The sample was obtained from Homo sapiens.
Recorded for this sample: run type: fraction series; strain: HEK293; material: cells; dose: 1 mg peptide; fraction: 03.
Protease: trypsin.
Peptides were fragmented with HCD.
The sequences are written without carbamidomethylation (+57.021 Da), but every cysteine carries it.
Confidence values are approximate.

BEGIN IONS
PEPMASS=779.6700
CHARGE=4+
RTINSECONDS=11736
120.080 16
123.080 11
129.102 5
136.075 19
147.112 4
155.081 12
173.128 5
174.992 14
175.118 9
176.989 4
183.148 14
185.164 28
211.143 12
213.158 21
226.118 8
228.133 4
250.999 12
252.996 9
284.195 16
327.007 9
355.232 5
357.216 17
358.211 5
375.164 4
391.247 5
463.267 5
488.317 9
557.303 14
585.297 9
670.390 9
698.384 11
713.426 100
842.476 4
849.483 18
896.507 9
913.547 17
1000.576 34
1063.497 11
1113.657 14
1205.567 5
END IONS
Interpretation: LVAAPLFELYDN(deam)APGYGPIISSLPQLLSR, probability 0.85; LVAAPLFELYDNAPGYGPIISSLPQLLSR as its M+1 isotope, probability 0.05
Modifications: deamidation on N12
Calculated mass: 3114.6641 Da
Error: -4.2 ppm
Bond coverage: 10 of 28
Protein's organism: Homo sapiens
Order taken from the database: L1-V2, P5-A13, P14-I19, S22-L23, P24-Q25, L26-S28
Peak assignments, assuming the first:
y1 175.12
y4 488.32
y6 713.43
y6++ 357.22
y8 913.55
y9 1000.58
y10 1113.66
y16++ 849.48
b2 213.16
b3 284.20
b4 355.23
y3-NH3 358.21
y8-NH3 896.51
a2 185.16
int PG 155.08
int PL-CO 183.15
int PL 211.14
int PQ 226.12
int PGYG 375.16
int PGYGPI 585.30
immonium F 120.08
immonium Y 136.08